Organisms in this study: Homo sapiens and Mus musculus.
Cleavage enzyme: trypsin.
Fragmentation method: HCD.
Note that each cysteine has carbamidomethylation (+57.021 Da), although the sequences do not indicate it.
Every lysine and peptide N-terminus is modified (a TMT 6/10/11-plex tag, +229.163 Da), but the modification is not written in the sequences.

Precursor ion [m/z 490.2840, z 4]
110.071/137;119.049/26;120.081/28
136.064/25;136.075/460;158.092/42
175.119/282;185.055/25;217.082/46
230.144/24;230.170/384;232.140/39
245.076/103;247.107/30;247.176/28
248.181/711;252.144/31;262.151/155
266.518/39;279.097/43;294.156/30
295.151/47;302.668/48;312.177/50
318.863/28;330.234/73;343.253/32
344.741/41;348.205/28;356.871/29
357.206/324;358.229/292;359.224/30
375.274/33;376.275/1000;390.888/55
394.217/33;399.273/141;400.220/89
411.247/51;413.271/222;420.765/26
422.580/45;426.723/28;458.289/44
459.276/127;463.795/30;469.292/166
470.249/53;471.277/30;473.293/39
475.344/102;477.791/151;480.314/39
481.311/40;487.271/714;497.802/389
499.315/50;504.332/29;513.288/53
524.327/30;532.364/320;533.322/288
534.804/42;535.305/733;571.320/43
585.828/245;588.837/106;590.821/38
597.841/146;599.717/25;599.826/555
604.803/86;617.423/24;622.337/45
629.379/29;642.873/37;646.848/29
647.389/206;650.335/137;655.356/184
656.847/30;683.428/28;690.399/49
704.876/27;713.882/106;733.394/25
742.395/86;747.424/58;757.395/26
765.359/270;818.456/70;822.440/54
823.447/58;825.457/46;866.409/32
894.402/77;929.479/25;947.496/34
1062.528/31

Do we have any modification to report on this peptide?
No, none.

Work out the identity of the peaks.
- 376.275: y1
- 475.344: y2
- 532.364: y3
- 647.389: y4
- 344.741: b2(2+)
- 413.271: b3(2+)
- 477.791: b4(2+)
- 318.863: b4(3+)
- 535.305: b5(2+)
- 357.206: b5(3+)
- 599.826: b6(2+)
- 400.220: b6(3+)
- 713.882: b8(2+)
- 742.395: b9(2+)
- 629.379: y4-H2O
- 590.821: b6-H2O(2+)
- 704.876: b8-H2O(2+)
- 733.394: b9-H2O(2+)
- 110.071: immonium H
- 230.170: whole tag

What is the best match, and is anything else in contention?
KTHEDELDGVK
Reliability: confident, 99%

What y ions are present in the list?
y1, y2, y3 and y4.

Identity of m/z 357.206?
The peak at m/z 357.206 is assigned to b5(3+), which represents the first 5 residues (KTHED), charge 3+.

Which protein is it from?
Cell cycle progression protein 1 (Ccpg1, Q640L3, Mus musculus), residues 248 to 258.

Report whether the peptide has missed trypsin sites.
1, located after K1.